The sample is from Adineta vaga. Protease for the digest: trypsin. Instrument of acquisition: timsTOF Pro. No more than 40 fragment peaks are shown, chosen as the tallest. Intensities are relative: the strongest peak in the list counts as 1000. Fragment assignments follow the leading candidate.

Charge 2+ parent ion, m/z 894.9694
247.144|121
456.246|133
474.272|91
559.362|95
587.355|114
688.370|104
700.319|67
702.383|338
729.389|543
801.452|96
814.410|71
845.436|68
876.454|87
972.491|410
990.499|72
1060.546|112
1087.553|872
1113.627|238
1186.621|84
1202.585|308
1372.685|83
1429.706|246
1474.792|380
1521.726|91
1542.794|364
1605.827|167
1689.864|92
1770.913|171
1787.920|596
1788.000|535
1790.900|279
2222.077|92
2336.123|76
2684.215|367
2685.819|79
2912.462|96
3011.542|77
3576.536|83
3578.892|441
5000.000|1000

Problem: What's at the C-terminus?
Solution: Arginine, symbol R.

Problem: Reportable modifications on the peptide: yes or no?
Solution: None.

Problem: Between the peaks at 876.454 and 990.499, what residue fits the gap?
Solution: The gap is 114.045, which matches asparagine (N), residue mass 114.043.

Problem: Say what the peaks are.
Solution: 729.389 (y6), 876.454 (y7 +F), 990.499 (y8 +N), 1087.553 (y9 +P), 1202.585 (y10 +D), 1372.685 (y12 +GL), 1429.706 (y13 +G), 1542.794 (y14 +I), 1689.864 (y15 +F), 845.436 (y15 2+), 247.144 (b2 +VF), 474.272 (b5 +IGG), 587.355 (b6 +L), 702.383 (b7 +D), 1060.546 (b10 +PNF), 972.491 (y8-H2O), 559.362 (a6)

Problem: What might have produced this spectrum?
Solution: VFIGGLDPNFPDTQLR
Estimated confidence: confident

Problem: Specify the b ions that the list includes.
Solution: b2, b5, b6, b7 and b10.

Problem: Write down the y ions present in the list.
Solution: y6, y7, y8, y9, y10, y12, y13, y14 and y15.

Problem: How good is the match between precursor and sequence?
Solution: The deviation from the calculated m/z of 894.9676 is +2.0 ppm.